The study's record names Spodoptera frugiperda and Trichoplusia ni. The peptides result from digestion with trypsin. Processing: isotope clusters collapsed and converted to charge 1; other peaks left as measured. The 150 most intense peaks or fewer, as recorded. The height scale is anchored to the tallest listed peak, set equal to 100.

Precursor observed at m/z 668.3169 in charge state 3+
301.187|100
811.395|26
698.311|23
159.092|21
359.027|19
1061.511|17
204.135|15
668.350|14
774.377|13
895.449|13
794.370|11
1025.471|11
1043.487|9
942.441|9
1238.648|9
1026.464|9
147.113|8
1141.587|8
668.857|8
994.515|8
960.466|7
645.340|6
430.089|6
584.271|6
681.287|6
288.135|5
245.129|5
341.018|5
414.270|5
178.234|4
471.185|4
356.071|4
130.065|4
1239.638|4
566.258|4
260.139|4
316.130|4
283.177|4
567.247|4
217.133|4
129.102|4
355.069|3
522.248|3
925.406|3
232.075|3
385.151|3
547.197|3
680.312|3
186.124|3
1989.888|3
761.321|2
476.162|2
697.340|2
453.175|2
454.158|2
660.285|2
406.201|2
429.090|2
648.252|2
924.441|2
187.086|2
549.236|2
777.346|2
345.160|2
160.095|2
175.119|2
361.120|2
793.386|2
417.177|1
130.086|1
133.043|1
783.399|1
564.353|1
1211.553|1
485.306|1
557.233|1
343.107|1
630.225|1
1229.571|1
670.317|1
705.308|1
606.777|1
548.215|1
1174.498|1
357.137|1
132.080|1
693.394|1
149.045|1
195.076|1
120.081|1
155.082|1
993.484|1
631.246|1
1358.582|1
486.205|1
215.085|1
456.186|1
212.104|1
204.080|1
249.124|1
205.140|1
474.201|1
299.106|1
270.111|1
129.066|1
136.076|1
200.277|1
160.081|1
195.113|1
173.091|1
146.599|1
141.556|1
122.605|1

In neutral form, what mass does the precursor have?
Take the m/z, subtract 1.00728, multiply what remains by 3, and you get 2001.929 Da.

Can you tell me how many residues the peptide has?
It contains 18 residues.

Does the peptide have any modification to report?
Yes, carbamidomethylation on C13.

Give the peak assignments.
y(1)-H2O at 129.10, y(1)-NH3 at 130.09, imm(C(cam)) at 133.04, y(1) at 147.11, internal PG at 155.08, imm(W) at 159.09, imm(W) iso1 at 160.10, y(2)-H2O at 186.12, b(2)-NH3 at 195.08, internal C[Carbamidomethyl]A-CO at 204.08, y(2) at 204.14, y(2) iso1 at 205.14, b(2) at 212.10, internal C[Carbamidomethyl]A at 232.08, internal TW-CO at 260.14, internal PDG at 270.11, y(3)-H2O at 283.18, internal TW at 288.14, y(3) at 301.19, internal WE at 316.13, internal EC[Carbamidomethyl]A-H2O at 343.11, internal C[Carbamidomethyl]AI at 345.16, internal EC[Carbamidomethyl]A at 361.12, y(4) at 414.27, internal TWE at 417.18, b(5)-H2O at 453.18, b(5)-NH3 at 454.16, b(5) at 471.19, internal EC[Carbamidomethyl]AI at 474.20, internal WEC[Carbamidomethyl] at 476.16, y(5) at 485.31, y(9)-H2O++ at 522.25, internal WEC[Carbamidomethyl]A at 547.20, internal MTWE at 548.22, b(6)-H2O at 566.26, b(6)-NH3 at 567.25, b(6) at 584.27, y(6) at 645.34, a(7) at 670.32, b(7)-H2O at 680.31, b(7)-NH3 at 681.29, b(7) at 698.31, y(7) at 774.38, a(8) at 783.40, b(8)-H2O at 793.39, b(8)-NH3 at 794.37, b(8) at 811.40, b(9)-H2O at 924.44, b(9)-NH3 at 925.41, b(9) at 942.44, y(8) at 960.47, b(10)-H2O at 1025.47, b(10) at 1043.49, y(9) at 1061.51, b(11)-H2O at 1211.55, b(11) at 1229.57

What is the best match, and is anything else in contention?
1) NPDGSLNLMTWEC[Carbamidomethyl]AIPGK	secure

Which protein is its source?
SFRICE_003562 (LOC118268950, A0A2H1VQQ8, Spodoptera frugiperda), residues 31 to 48.